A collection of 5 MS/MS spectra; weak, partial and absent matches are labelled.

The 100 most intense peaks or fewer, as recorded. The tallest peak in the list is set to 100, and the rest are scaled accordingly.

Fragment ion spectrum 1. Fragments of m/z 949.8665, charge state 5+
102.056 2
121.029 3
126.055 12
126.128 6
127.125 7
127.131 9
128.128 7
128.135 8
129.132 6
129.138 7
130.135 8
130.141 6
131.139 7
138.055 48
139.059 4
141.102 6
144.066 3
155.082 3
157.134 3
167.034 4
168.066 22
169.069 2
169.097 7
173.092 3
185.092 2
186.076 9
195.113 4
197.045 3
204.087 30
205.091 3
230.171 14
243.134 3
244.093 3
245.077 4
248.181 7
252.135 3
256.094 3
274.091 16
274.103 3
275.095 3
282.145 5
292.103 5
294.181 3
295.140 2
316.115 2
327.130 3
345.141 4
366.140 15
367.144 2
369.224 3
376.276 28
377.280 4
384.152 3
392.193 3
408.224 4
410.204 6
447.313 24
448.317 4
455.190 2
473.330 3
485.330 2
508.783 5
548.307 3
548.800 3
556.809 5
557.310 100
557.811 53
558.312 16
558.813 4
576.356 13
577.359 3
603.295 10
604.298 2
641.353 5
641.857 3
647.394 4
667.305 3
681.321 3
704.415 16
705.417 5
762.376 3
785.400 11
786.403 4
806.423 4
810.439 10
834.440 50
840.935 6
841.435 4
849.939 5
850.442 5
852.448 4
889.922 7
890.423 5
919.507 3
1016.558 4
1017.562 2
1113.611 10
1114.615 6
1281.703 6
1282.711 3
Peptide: no peptide assigned
Observed mass: 4744.296 Da

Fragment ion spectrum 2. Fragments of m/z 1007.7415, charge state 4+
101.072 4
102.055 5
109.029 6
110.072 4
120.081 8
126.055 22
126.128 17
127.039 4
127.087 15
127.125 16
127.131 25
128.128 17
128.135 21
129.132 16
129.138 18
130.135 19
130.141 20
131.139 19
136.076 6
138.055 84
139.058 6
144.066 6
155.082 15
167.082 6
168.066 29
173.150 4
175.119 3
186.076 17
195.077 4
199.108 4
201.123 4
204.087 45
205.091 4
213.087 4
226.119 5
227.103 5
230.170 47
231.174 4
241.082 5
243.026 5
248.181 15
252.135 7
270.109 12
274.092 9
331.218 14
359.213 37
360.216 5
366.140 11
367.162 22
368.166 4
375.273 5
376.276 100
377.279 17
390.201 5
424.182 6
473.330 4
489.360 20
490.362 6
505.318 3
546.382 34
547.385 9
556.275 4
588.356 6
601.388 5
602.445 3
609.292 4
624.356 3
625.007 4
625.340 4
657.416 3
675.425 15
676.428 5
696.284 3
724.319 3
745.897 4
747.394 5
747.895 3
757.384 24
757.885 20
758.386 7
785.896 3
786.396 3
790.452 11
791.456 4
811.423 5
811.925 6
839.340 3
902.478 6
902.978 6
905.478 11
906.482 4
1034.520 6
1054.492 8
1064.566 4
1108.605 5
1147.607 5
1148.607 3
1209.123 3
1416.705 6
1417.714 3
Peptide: no confident match
Observed mass: 4026.937 Da

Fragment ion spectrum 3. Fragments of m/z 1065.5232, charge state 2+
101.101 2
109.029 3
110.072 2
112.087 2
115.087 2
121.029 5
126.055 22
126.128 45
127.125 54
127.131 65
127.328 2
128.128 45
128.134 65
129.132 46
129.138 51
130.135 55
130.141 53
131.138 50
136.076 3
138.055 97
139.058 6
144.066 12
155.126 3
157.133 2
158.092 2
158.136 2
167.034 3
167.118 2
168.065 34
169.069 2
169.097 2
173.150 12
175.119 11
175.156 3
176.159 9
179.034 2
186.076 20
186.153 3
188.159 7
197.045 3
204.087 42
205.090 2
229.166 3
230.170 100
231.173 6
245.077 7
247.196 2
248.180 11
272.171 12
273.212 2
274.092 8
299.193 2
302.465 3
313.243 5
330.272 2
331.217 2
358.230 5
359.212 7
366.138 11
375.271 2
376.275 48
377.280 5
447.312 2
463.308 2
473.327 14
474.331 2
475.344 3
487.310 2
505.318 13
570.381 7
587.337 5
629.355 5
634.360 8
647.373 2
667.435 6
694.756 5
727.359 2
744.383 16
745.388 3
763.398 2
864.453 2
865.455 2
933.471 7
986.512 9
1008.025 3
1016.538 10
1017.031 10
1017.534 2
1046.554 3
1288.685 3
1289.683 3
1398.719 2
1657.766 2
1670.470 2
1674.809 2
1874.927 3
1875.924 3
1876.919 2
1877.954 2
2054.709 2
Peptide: [TMT6plex]-ENRDIEIS[Phospho]TEEEK[TMT6plex]
Chance of being right: 95%
Could also be: none in contention
Chemical formula: C80[13C]8H147N20[15N]2O36P | Precursor mass error: +1.1 ppm | Backbone bonds with an ion: 9 of 12 | From protein: La-related protein 7 (LARP7, Q4G0J3) | Organism: Homo sapiens | Observed mass: 2129.032 Da | Order not shown by the fragments: N2-R3, I5-E6, I7-S8
Interpreted peaks: 112.09 -> imm(R-NH3); 126.13 -> reporter; 127.13 -> reporter; 127.13 -> reporter; 128.13 -> reporter; 128.13 -> reporter; 129.13 -> reporter; 129.14 -> reporter; 130.14 -> reporter; 130.14 -> reporter; 131.14 -> reporter; 230.17 -> intact tag; 231.17 -> intact tag isotope; 331.22 -> a1; 359.21 -> b1; 376.28 -> y1; 377.28 -> y1 isotope; 487.31 -> y2-H2O; 505.32 -> y2; 629.36 -> b3; 634.36 -> y3; 727.36 -> b4-NH3; 744.38 -> b4; 745.39 -> y4-H2O; 763.40 -> y4; 864.45 -> y5; 865.46 -> y5 isotope; 933.47 -> y6-H3PO4; 986.51 -> b6; 1016.54 -> parent-H3PO4(2+); 1017.03 -> parent-H3PO4(2+) isotope; 1017.53 -> parent-H3PO4(2+) 2nd isotope; 1046.55 -> y7-H3PO4; 1288.69 -> y9-H3PO4; 1289.68 -> y9-H3PO4 isotope; 1398.72 -> b10-H3PO4

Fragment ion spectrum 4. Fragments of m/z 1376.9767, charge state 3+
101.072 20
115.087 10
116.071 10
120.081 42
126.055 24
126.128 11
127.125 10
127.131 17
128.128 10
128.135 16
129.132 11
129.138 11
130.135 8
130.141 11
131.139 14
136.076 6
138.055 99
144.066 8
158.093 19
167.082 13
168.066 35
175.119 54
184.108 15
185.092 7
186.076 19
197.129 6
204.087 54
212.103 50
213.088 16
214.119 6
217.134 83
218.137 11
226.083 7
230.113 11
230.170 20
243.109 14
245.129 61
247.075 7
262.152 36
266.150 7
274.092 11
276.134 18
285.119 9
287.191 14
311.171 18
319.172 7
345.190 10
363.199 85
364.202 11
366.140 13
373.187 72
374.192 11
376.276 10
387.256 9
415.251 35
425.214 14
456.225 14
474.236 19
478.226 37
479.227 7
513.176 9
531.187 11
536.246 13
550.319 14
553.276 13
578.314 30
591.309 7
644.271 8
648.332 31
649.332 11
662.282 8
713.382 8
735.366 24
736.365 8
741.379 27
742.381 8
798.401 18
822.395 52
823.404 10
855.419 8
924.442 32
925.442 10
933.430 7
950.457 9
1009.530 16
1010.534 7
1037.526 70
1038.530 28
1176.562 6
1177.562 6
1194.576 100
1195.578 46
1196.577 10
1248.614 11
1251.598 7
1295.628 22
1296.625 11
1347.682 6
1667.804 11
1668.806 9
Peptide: [TMT6plex]-GQYYGGS[Phospho]LPNVNQIGSGTMDLPFQTPFQSSGLDTSR
Chance of being right: 98%
Could also be: none in contention
Chemical formula: C174[13C]4H272N46[15N]O62PS | Precursor mass error: -1.4 ppm | Backbone bonds with an ion: 18 of 35 | From protein: CREB-regulated transcription coactivator 1 (CRTC1, Q6UUV9) | Organism: Homo sapiens | Observed mass: 4127.908 Da | Order not shown by the fragments: S7-L21, P22-Q24, P26-F27
Interpreted peaks: 101.07 -> imm(Q); 120.08 -> imm(F); 126.13 -> reporter; 127.13 -> reporter; 127.13 -> reporter; 128.13 -> reporter; 128.14 -> reporter; 129.13 -> reporter; 129.14 -> reporter; 130.14 -> reporter; 130.14 -> reporter; 131.14 -> reporter; 136.08 -> imm(Y); 158.09 -> y1-NH3; 175.12 -> y1; 184.11 -> int. PN-CO; 212.10 -> int. PN; 214.12 -> int. NV; 217.13 -> int. PF-CO; 218.14 -> int. PF-CO isotope; 230.11 -> int. QT; 230.17 -> intact tag; 243.11 -> int. NQ; 245.13 -> int. PF; 247.08 -> int. MD; 262.15 -> y2; 276.13 -> int. FQ; 287.19 -> b1; 311.17 -> int. PNV; 345.19 -> y3-H2O; 363.20 -> y3; 364.20 -> y3 isotope; 373.19 -> int. PFQ; 374.19 -> int. PFQ isotope; 387.26 -> a2; 415.25 -> b2; 425.21 -> int. PNVN; 456.23 -> int. NVNQ; 474.24 -> int. PFQT; 478.23 -> y4; 479.23 -> y4 isotope; 550.32 -> a3; 553.28 -> int. PNVNQ; 578.31 -> b3; 591.31 -> y5; 648.33 -> y6; 649.33 -> y6 isotope; 713.38 -> a4; 735.37 -> y7; 736.37 -> y7 isotope; 741.38 -> b4; 742.38 -> b4 isotope; 798.40 -> b5; 822.40 -> y8; 823.40 -> y8 isotope; 855.42 -> b6; 924.44 -> b7-H3PO4; 925.44 -> b7-H3PO4 isotope; 933.43 -> y9-NH3; 950.46 -> y9; 1037.53 -> b8-H3PO4; 1038.53 -> b8-H3PO4 isotope; 1176.56 -> y11-H2O; 1177.56 -> y11-H2O isotope; 1194.58 -> y11; 1195.58 -> y11 isotope; 1196.58 -> y11 2nd isotope; 1248.61 -> b10-H3PO4; 1295.63 -> y12; 1296.63 -> y12 isotope; 1347.68 -> b11-H3PO4; 1667.80 -> y15; 1668.81 -> y15 isotope

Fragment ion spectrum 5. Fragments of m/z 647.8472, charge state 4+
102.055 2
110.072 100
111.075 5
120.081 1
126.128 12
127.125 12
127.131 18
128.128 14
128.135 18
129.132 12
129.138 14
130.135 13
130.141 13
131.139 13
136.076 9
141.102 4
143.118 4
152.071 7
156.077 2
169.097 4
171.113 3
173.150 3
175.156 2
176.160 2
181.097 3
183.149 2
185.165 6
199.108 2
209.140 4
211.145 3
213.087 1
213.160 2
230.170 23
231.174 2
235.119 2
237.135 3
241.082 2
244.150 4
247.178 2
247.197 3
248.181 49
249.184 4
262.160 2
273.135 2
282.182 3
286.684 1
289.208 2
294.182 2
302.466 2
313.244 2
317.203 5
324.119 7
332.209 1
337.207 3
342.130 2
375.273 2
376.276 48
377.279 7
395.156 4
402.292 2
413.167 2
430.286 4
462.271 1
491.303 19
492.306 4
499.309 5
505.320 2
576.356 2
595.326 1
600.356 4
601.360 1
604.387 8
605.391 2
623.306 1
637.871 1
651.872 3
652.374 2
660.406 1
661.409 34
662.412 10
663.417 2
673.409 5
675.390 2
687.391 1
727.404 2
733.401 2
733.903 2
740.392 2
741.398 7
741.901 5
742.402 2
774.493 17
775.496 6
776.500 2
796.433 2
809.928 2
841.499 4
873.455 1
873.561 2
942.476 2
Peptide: unidentified
Observed mass: 2587.360 Da

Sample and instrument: Organism: Homo sapiens. Spectra from Q Exactive.